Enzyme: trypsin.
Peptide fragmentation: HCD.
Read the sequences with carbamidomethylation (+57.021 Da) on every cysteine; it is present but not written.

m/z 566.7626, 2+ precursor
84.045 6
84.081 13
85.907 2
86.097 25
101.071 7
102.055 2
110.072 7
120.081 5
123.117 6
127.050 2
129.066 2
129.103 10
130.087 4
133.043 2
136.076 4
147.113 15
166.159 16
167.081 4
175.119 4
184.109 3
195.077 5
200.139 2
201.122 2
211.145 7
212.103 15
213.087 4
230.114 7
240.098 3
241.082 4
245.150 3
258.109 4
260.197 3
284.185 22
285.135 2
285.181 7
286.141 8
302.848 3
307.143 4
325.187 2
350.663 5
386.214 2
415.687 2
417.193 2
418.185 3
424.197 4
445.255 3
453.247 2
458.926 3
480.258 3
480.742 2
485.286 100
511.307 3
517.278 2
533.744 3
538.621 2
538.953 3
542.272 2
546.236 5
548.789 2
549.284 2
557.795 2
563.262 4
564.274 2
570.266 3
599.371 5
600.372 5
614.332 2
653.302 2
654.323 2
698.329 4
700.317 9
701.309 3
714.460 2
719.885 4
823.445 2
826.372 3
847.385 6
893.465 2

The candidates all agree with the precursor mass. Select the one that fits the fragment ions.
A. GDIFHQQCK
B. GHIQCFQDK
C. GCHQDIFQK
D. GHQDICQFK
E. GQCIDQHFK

A

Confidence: 0.99
Labelled peaks:
- 147.113: y1
- 307.143: y2
- 563.262: y4
- 700.317: y5
- 350.663: y5²⁺
- 847.385: y6
- 424.197: y6²⁺
- 480.742: y7²⁺
- 286.141: b3
- 570.266: b5
- 698.329: b6
- 129.103: y1-H2O
- 130.087: y1-NH3
- 417.193: y3-H2O
- 546.236: y4-NH3
- 415.687: y6-NH3²⁺
- 542.272: a5
- 84.045: immonium Q-NH3
- 84.081: immonium K-NH3
- 86.097: immonium L/I
- 101.071: immonium Q
- 110.072: immonium H
- 120.081: immonium F
- 133.043: immonium C(cam)